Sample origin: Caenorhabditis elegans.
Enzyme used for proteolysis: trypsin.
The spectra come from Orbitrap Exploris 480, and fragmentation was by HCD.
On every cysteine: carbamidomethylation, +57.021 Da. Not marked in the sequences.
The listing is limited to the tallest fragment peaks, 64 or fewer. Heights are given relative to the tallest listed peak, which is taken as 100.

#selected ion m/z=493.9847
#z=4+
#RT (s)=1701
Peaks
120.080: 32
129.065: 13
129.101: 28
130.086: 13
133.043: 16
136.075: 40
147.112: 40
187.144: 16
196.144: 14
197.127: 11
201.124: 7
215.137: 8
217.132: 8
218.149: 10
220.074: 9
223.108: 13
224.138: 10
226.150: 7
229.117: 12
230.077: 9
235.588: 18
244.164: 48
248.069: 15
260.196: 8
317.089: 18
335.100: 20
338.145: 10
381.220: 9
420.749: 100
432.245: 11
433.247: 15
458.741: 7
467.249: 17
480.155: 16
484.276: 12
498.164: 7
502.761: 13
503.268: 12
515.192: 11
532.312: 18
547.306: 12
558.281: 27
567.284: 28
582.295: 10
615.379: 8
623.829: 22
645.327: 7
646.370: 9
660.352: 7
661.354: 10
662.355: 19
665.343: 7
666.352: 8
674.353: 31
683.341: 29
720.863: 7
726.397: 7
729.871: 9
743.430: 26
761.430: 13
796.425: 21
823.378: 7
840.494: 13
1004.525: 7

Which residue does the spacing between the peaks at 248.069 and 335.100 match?
Peak-to-peak difference 87.031; matches serine (S), residue mass 87.032.

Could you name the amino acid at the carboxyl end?
Lysine, symbol K.

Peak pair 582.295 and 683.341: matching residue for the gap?
That is a gap of 101.046, so it matches threonine (T) (residue mass 101.048).

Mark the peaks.
147.112 y1, 244.164 y2, 381.220 y3, 582.295 y5, 683.341 y6, 796.425 y7, 467.249 y8++, 1004.525 y9, 502.761 y9++, 567.284 y10++, 623.829 y11++, 674.353 y12++, 248.069 b2, 335.100 b3, 498.164 b4, 129.101 y1-H2O, 130.086 y1-NH3, 665.343 y6-H2O, 458.741 y8-NH3++, 558.281 y10-H2O++, 729.871 y13-NH3++, 317.089 b3-H2O, 480.155 b4-H2O, 133.043 a1, 220.074 a2, 187.144 int TL-CO, 197.127 int TL-H2O, 215.137 int TL, 338.145 int EAH, 136.075 imm Y

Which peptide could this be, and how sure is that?
CSSYQTLEAHLTSNHPK
Chance of being right: 99%
Runners-up: none close

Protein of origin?
MOG interacting and ectopic P-granules protein 1 (mep-1, Q21502), residues 835 to 851.

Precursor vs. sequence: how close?
The calculated m/z equals 493.9850; accordingly, the error equals -0.6 ppm.